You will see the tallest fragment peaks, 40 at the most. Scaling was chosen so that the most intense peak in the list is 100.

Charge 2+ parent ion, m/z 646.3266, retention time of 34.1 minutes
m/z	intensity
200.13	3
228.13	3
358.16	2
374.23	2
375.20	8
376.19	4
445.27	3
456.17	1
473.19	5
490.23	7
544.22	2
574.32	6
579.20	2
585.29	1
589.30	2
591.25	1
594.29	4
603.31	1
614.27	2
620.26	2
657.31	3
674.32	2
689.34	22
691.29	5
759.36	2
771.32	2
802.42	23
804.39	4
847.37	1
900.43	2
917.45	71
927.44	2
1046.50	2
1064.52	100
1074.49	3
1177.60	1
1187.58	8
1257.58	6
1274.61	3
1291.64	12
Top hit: NLFDIDEAINK, 0.99
Elemental formula: C57H90N14O20
Share of listed intensity explained: 82%
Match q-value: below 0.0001
Neutral mass: 1290.639 Da
Marked peaks: y_9 at 1064.52, y_8 at 917.45, y_7 at 802.42, y_6 at 689.34, p at 1291.64, b_3 at 375.20, b_4 at 490.23, y_5 at 574.32, b_4-NH3 at 473.19, y_4 at 445.27, b_2 at 228.13, y_8-NH3 at 900.43, y_10²⁺ at 589.30, y_9-H2O at 1046.50, y_3 at 374.23, y_10 at 1177.60, b_5 at 603.31, b_5-H2O at 585.29

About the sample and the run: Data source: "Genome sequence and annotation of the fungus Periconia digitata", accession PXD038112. Derived from Periconia digitata. Peptides were produced with trypsin as the protease. The spectra were recorded on timsTOF Pro.